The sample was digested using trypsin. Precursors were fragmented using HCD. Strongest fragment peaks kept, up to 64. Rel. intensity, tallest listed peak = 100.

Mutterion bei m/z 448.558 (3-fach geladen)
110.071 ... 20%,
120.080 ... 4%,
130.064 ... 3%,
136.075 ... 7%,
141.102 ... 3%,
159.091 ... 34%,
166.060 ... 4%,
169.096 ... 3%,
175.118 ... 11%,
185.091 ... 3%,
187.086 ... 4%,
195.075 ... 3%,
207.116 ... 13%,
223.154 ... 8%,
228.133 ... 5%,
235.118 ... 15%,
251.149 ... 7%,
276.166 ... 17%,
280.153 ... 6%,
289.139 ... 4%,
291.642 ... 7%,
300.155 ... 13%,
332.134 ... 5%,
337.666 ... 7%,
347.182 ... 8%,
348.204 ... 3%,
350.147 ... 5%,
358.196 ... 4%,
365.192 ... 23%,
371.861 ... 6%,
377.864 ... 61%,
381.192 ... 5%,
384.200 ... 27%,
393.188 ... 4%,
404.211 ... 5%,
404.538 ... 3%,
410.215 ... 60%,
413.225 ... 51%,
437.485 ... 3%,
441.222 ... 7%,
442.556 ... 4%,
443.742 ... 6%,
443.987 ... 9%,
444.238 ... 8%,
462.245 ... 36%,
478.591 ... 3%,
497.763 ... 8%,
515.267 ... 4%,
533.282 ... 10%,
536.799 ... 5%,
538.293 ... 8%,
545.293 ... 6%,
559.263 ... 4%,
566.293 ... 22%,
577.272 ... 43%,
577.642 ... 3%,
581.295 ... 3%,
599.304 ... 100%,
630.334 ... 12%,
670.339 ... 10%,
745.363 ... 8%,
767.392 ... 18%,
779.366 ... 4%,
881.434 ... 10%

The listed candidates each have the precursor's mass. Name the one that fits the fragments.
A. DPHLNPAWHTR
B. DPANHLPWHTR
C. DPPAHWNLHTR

Option A. Per candidate, the matched b and y ions number 18 for A, 8 for B and 5 for C.

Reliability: near certain
Peak annotations: y1 +R = 175.118, y2 +T = 276.166, y3 +H = 413.225, y3(2+) = 207.116, y4 +W = 599.304, y4(2+) = 300.155, y5 +A = 670.339, y6 +P = 767.392, y6(2+) = 384.200, y7 +N = 881.434, y7(2+) = 441.222, y8(2+) +L = 497.763, y9(2+) +H = 566.293, y9(3+) = 377.864, y10(3+) +P = 410.215, b3 +DPH = 350.147, b5 +LN = 577.272, b5(2+) = 289.139, b6(2+) +P = 337.666, b7 +A = 745.363, y4-H2O = 581.295, y4-NH3(2+) = 291.642, b2-H2O = 195.075, b3-H2O = 332.134, b5-H2O = 559.263, a2 = 185.091, p-H2O(3+) = 442.556, internal PA-CO = 141.102, internal PA = 169.096, internal HL-CO = 223.154, internal LN = 228.133, internal PH = 235.118, internal HL = 251.149, internal PHL = 348.204, internal HLN = 365.192, internal PHLN = 462.245, internal PHLNPA = 630.334, imm. H = 110.071, imm. W = 159.091